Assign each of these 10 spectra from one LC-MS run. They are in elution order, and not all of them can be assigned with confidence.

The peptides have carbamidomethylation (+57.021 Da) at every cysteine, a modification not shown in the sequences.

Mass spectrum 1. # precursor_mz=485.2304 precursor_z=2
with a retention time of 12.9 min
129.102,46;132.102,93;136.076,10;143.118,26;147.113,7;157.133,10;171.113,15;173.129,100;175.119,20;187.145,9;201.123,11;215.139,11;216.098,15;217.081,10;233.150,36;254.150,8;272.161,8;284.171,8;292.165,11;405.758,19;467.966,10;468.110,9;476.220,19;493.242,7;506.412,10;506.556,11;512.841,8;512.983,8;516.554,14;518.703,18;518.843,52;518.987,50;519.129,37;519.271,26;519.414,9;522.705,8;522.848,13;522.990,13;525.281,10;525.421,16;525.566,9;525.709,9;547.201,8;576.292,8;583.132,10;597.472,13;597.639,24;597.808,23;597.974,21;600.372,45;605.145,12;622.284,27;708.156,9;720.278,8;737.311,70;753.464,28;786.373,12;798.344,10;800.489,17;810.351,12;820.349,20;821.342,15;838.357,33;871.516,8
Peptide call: KYSNEDTL (prob. 0.98)
Identified fragments:
132.102 y1+
136.076 Imm-Y
215.139 y2-H2O+
233.150 y2+
292.165 b2+
476.220 prec-H2O++
493.242 b4+
622.284 b5+
720.278 b6-NH3+
737.311 b6+
820.349 b7-H2O+
838.357 b7+

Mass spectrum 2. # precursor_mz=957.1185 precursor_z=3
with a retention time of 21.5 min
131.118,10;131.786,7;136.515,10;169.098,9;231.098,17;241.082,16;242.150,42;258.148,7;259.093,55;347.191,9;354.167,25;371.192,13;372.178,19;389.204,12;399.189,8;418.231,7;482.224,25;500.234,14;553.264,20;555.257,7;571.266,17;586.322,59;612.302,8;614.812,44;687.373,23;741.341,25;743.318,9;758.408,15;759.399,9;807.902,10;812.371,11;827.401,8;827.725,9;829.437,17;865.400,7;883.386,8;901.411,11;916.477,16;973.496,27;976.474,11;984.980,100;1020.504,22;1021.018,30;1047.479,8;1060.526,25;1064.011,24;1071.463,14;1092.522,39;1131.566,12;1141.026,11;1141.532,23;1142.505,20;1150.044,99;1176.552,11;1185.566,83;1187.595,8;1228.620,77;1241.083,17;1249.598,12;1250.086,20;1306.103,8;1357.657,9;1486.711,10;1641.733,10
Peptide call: EELQAN[Deamidated]GSAPAADKEEPASGSAATPAAAEK (prob. 0.99)
Identified fragments:
169.098 internal AP
231.098 a2+
241.082 b2-H2O+
242.150 internal LQ
258.148 y2-H2O+
259.093 b2+
347.191 y3+
354.167 b3-H2O+
371.192 y8-NH3++
372.178 b3+
418.231 y4+
482.224 b4-H2O+
500.234 b4+
553.264 b5-H2O+
571.266 b5+
586.322 y6+
612.302 internal PAADKE
614.812 y14++
687.373 y7+
743.318 b7+
758.408 y8+
807.902 y17++
812.371 b16-H2O++
829.437 y9+
865.400 y18++
883.386 b9-H2O+
916.477 y10+
973.496 y11+
976.474 y21-NH3++
984.980 y21++
1020.504 y22++
1047.479 b22-H2O++
1060.526 y12+
1064.011 y23++
1092.522 y24++
1131.566 y13+
1141.026 y25-H2O++
1141.532 y25-NH3++
1142.505 b24++
1150.044 y25++
1176.552 y26-H2O++
1185.566 y26++
1228.620 y14+
1241.083 y27-NH3++
1249.598 y27++
1306.103 y28++
1357.657 y15+
1486.711 y16+
1641.733 b16+

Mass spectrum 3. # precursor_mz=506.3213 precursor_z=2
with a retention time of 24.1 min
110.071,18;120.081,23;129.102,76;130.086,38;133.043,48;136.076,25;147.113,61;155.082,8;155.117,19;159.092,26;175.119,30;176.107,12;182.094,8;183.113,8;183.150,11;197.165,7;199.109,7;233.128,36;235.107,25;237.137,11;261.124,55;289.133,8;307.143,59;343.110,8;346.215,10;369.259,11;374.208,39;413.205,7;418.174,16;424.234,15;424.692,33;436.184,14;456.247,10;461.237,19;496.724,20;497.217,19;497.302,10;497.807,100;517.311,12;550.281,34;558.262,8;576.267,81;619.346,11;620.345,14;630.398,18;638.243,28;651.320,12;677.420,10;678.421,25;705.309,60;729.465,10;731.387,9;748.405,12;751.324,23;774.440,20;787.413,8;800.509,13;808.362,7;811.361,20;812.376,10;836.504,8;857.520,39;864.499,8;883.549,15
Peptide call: [Delta:H(2)C(2)]-KGAVITQIR (prob. 0.55) or none of these (prob. 0.45)
Identified fragments:
155.117 b1+
175.119 y1+
183.113 b4-NH3++
497.807 prec-NH3++
517.311 y4+
630.398 y5+
729.465 y6+
800.509 y7+
857.520 y8+

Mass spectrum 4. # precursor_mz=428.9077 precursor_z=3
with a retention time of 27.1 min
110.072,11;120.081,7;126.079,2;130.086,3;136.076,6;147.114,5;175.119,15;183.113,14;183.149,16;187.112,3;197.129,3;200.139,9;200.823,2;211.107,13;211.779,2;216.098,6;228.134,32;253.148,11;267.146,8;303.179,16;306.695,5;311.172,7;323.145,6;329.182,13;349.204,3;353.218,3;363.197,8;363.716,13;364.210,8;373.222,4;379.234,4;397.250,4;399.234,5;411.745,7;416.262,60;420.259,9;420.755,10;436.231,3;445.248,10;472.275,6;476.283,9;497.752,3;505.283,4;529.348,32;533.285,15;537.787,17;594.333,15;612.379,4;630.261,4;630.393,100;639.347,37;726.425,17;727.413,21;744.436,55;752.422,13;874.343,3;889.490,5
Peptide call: PIGQHIYLSTR (prob. 0.99)
Identified fragments:
110.072 Imm-H
136.076 Imm-Y
175.119 y1+
183.149 a2+
267.146 b5++
311.172 y5-H2O++
323.145 internal GQH
363.197 y3+
436.231 internal IGQH
445.248 y7++
476.283 y4+
505.283 b9++
533.285 b5+
537.787 y9++
594.333 y10++
639.347 y5+
752.422 y6+
889.490 y7+

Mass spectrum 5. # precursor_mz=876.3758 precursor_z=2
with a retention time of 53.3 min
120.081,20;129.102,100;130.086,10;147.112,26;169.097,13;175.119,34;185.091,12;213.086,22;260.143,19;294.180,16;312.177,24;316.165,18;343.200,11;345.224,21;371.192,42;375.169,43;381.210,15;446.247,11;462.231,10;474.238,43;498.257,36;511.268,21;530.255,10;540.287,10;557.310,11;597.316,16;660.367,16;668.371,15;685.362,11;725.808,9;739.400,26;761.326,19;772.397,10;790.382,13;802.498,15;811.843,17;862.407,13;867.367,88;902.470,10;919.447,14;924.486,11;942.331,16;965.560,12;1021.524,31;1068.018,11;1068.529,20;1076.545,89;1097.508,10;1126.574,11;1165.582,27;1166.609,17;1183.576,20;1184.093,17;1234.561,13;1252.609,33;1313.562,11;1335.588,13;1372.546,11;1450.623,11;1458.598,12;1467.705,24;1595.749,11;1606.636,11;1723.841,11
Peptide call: ETADTDTADQVMASFK with a sodium ion in place of a proton (+21.982 Da) (unlocalised) (prob. 0.90)
Identified fragments:
120.081 Imm-F
129.102 y1-H2O+
130.086 y1-NH3+
147.112 y1+
213.086 b2-H2O+
294.180 y2+
381.210 y3+
725.808 y13++
761.326 y14++
811.843 y15++
867.367 prec-H2O++
942.331 b9+
1097.508 y10+
1234.561 y11+
1335.588 y12+
1450.623 y13+

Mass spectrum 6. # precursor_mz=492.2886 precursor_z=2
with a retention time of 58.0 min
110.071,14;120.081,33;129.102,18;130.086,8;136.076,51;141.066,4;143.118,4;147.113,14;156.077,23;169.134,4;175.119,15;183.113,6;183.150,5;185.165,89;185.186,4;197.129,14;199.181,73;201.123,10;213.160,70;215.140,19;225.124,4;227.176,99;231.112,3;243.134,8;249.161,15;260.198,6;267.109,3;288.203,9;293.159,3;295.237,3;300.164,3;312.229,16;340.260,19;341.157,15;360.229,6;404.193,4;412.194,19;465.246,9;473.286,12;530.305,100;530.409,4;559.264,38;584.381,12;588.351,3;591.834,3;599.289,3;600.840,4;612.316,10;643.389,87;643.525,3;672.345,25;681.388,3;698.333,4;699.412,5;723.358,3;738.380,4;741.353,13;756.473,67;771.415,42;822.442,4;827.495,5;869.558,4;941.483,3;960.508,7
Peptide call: VIVLFAGQH (prob. 0.99)
Identified fragments:
110.071 Imm-H
120.081 Imm-F
156.077 y1+
185.165 a2+
213.160 b2+
267.109 y2-NH3+
312.229 b3+
341.157 y3+
360.229 internal VLF
404.193 internal FAGQ
412.194 y4+
559.264 y5+
672.345 y6+
771.415 y7+

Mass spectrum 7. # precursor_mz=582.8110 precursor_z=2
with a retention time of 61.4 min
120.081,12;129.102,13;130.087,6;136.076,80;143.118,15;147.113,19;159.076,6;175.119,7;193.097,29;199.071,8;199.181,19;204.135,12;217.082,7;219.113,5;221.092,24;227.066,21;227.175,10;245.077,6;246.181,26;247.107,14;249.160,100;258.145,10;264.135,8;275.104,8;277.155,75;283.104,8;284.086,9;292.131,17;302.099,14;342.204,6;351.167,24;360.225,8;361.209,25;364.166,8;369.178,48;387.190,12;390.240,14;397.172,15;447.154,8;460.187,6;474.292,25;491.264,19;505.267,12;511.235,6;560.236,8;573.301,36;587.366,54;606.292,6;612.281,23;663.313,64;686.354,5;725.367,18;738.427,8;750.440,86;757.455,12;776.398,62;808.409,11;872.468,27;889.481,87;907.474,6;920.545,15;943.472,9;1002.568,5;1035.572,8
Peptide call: EN[Deamidated]GIYLIDVK (prob. 0.99)
Identified fragments:
129.102 y1-H2O+
130.087 y1-NH3+
136.076 Imm-Y
147.113 y1+
217.082 a2+
227.066 b2-H2O+
245.077 b2+
246.181 y2+
284.086 b3-H2O+
302.099 b3+
342.204 internal LID
361.209 y3+
390.240 internal IYL
397.172 b4-H2O+
474.292 y4+
505.267 internal YLID
560.236 b5-H2O+
750.440 y6+
920.545 y8+
1035.572 y9+

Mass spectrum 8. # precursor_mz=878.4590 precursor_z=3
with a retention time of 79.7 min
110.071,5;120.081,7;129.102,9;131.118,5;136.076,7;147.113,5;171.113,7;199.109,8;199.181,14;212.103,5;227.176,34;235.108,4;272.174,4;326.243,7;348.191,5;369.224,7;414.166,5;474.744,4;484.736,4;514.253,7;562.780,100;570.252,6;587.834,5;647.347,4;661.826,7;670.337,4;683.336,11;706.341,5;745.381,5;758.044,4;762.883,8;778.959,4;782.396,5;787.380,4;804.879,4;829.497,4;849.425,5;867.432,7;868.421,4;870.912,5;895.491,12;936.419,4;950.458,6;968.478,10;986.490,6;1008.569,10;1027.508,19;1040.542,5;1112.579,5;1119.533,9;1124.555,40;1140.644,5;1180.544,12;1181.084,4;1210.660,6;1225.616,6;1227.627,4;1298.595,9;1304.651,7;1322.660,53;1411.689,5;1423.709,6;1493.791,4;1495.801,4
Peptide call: LIVPNSN[Deamidated]GVITTTPTPPGQYFYPR (prob. 0.85) or LIVPN[Deamidated]SNGVITTTPTPPGQYFYPR (prob. 0.10)
Same sequence; the site is what is uncertain.
Identified fragments, taking the likeliest candidate:
120.081 Imm-F
136.076 Imm-Y
171.113 internal TP-CO
199.109 internal TP
199.181 a2+
212.103 internal PN
227.176 b2+
272.174 y2+
326.243 b3+
414.166 internal PNSN[Deamidated]
514.253 y8++
562.780 y9++
570.252 internal PNSN[Deamidated]GV
661.826 y11++
745.381 y5+
762.883 y13++
804.879 y14-NH3++
895.491 b9+
1008.569 b10+
1027.508 y8+
1124.555 y9+
1210.660 b12+
1225.616 y10+
1304.651 y11-H2O+
1322.660 y11+
1423.709 y12+

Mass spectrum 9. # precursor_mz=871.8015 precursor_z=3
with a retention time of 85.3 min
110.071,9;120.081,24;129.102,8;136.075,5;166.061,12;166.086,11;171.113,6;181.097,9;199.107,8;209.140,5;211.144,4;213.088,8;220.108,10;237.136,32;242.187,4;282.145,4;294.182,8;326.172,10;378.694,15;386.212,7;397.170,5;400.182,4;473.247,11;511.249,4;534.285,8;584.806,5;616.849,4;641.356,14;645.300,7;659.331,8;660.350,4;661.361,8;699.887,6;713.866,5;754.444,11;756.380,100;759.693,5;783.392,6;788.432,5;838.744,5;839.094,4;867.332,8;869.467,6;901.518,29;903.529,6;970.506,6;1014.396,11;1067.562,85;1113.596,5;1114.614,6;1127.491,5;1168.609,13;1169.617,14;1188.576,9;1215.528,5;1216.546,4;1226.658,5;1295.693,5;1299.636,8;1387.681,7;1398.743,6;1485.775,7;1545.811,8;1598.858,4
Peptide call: IKDNAVLFPDISMTPTIPWSPNR via the M+1 peak (prob. 0.90)
Identified fragments:
120.081 Imm-F
171.113 internal AV
181.097 internal TP-H2O
199.107 internal TP
211.144 internal IP
213.088 internal PD
242.187 b2+
326.172 internal PDI
378.694 y6++
386.212 y3+
400.182 internal DNAV
473.247 y4+
534.285 y9++
584.806 y10++
641.356 b6+
659.331 y5+
713.866 b13-H2O++
754.444 b7+
756.380 y6+
869.467 y7+
901.518 b8+
970.506 y8+
1067.562 y9+
1113.596 b10+
1168.609 y10+
1169.617 y10+ 13C
1226.658 b11+
1295.693 b12-H2O+
1299.636 y11+
1545.811 b14+

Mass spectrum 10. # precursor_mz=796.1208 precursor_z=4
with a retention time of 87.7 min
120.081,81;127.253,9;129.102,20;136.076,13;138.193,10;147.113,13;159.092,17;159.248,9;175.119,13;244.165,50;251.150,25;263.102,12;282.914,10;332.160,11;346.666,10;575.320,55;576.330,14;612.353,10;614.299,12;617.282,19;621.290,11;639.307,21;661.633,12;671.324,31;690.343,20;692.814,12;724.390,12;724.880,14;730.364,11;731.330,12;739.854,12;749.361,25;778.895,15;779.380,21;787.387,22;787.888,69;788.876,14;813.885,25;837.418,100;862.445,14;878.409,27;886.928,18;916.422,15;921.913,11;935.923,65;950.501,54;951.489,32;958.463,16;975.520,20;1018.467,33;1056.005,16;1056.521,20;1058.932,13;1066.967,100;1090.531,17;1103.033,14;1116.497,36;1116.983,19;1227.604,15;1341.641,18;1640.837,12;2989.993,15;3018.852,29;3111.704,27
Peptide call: SVDHSIPRS[Phospho]PVELEEDFDVIFDPYAPK (prob. 0.70) or SVDHS[Phospho]IPRSPVELEEDFDVIFDPYAPK (prob. 0.05) or S[Phospho]VDHSIPRSPVELEEDFDVIFDPYAPK (prob. 0.05) or none of these (prob. 0.20)
Same sequence; the site is what is uncertain.
Identified fragments, taking the likeliest candidate:
120.081 Imm-F
129.102 y1-H2O+
136.076 Imm-Y
147.113 y1+
244.165 y2+
263.102 internal DF
332.160 internal PYA
575.320 y5+
617.282 internal PRS[Phospho]PV
621.290 b6-H2O+
639.307 b6+
690.343 y6+
692.814 b12++
749.361 b13++
813.885 b14++
837.418 y7+
878.409 b15++
886.928 b16-H3PO4++
935.923 b16++
950.501 y8+
1066.967 b18++
1116.497 b19++

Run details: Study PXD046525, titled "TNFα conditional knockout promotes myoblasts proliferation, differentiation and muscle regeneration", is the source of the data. Organism: Mus musculus. Experimental condition: material: primary myoblasts; genotype: floxed control (Tnf flox); time: 2 days differentiation; extract: nuclear protein fraction. enzyme=trypsin. These are HCD spectra acquired on Orbitrap Exploris 480.